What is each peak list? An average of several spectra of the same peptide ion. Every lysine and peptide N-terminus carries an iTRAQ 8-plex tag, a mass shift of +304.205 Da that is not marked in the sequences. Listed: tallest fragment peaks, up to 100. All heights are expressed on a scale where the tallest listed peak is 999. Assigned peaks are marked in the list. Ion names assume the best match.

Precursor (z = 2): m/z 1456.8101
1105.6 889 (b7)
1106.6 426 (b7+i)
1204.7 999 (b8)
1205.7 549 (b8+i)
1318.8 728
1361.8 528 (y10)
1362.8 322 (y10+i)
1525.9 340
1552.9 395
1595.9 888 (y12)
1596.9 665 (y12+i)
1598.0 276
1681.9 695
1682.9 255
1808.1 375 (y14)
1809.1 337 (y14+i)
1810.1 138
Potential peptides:
* VTNWSNVVIAYEPVWAIGTGK (low)

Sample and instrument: Species of origin: Arabidopsis thaliana. Peptide fragmentation: CID. Expect fragment mass errors of up to 0.5 m/z.